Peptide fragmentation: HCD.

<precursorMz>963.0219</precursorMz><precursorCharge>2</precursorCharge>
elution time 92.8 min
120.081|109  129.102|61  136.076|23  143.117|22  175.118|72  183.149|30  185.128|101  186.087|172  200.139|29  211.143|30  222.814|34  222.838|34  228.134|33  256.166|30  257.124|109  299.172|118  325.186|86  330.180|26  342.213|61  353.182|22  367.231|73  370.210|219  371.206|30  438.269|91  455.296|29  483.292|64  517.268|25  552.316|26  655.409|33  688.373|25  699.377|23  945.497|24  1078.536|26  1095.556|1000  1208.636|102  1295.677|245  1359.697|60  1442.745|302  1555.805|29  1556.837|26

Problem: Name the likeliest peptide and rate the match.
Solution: IAANIFSIPYFQQTGVR
Certainty: very strong

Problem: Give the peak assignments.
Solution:
| m/z | ion |
|---|---|
| 175.118 | y1 |
| 688.373 | y6 |
| 1095.556 | y9 |
| 1208.636 | y10 |
| 1295.677 | y11 |
| 1442.745 | y12 |
| 1555.805 | y13 |
| 185.128 | b2 |
| 256.166 | b3 |
| 370.210 | b4 |
| 483.292 | b5 |
| 1078.536 | y9-NH3 |
| 353.182 | b4-NH3 |
| 699.377 | b7-H2O |
| 342.213 | a4 |
| 455.296 | a5 |
| 183.149 | internal IP-CO |
| 186.087 | internal AN |
| 200.139 | internal NI-CO |
| 211.143 | internal IP |
| 228.134 | internal NI |
| 257.124 | internal QQ |
| 299.172 | internal ANI |
| 120.081 | immonium F |
| 136.076 | immonium Y |

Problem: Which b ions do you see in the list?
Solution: b2, b3, b4 and b5.

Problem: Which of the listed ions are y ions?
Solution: y1, y6, y9, y10, y11, y12 and y13.

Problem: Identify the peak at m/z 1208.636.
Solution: The signal at m/z 1208.636 is annotated y10: the last 10 residues (IPYFQQTGVR), charge 1+.